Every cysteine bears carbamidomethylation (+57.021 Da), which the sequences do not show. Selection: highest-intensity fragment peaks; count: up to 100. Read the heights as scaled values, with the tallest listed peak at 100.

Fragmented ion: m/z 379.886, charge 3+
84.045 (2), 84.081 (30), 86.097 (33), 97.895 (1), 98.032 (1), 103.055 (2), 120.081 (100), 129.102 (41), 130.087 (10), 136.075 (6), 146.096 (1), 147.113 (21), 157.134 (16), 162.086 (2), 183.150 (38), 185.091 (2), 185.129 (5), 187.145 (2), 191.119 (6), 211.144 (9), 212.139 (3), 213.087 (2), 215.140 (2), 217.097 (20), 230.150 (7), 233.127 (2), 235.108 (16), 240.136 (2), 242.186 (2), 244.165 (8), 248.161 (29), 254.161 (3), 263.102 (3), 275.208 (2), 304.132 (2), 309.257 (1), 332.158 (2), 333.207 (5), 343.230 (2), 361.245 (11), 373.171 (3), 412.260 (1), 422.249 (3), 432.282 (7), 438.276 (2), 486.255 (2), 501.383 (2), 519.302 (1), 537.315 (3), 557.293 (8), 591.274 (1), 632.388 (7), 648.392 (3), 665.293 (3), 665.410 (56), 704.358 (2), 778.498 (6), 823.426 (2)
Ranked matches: {"FDPLPRPAPK": "near certain, 99%"}
Intensity explained: 70%
Backbone bonds with an ion: 6 of 9
From protein: Clustered mitochondria protein homolog (CLU1, A0A444RVN0)
Location: 264-273
Taxon: Verticillium dahliae
Precursor neutral mass: 1136.636 Da
Fragment matches: 120.081 -> immonium F, 665.410 -> y6, 129.102 -> y1-18, 183.150 -> int(PL-28), 86.097 -> immonium L/I, 84.081 -> immonium K-17, 147.113 -> y1, 235.108 -> a2, 130.087 -> y1-17, 211.144 -> int(PL), 244.165 -> y2, 632.388 -> int(PLPRPA), 778.498 -> y7, 333.207 -> y6^2+, 422.249 -> int(PRPA), 263.102 -> b2, 254.161 -> int(PR), 185.091 -> int(DP-28), 438.276 -> y8^2+, 332.158 -> a3, 213.087 -> int(DP), 519.302 -> int(PRPAP), 412.260 -> y4

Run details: Sampled organism(s): Verticillium dahliae JR2. Sample details: strain: JR2; material: mycelium; medium: potato dextrose medium; time: 72 h growth; extract: GFP-Trap affinity pull-down. The peptides come from proteins digested with trypsin. Which instrument? Q Exactive HF. These are deconvoluted peaks, so an ion of higher charge, the precursor included, can appear at its 1+ m/z.